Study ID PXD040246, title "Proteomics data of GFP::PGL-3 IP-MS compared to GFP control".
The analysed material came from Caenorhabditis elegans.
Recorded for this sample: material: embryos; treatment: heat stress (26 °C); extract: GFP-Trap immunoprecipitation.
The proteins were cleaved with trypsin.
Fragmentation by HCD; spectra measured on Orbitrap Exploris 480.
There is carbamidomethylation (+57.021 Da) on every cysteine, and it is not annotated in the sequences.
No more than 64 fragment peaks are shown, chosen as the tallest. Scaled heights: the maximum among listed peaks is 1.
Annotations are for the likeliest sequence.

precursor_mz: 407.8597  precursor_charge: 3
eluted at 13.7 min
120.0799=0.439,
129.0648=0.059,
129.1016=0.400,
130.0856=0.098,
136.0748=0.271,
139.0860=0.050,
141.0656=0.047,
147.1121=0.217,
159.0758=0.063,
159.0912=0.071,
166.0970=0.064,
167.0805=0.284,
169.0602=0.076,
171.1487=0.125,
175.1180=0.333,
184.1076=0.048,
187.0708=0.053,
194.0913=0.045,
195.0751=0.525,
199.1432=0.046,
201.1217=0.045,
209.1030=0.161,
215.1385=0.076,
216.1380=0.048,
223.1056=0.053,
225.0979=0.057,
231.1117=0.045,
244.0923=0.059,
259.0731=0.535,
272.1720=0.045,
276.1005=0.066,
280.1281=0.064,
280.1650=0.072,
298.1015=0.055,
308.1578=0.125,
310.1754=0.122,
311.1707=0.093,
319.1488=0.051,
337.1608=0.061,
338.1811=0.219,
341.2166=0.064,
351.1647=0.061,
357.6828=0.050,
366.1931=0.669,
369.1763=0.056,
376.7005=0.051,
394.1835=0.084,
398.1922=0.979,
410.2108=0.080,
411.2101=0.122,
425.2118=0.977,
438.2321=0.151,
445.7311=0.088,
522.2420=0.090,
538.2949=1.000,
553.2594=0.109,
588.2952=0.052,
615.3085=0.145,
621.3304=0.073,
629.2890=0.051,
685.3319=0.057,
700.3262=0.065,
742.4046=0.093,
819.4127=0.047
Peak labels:
147.1121	y1
310.1754	y2
438.2321	y4
553.2594	y5
700.3262	y6
209.1030	b2
337.1608	b3
394.1835	b4
522.2420	b5
129.1016	y1-H2O
130.0856	y1-NH3
319.1488	b3-H2O
120.0799	imm. F
136.0748	imm. Y
Sequence: HAQGQFDGAYK
Posterior probability: 99%
Monoisotopic mass: 1220.5574 Da
Precursor error: -0.1 ppm
Cleavages seen: 8 of 10
Residues whose order the peaks leave open: H1-A2, G8-A9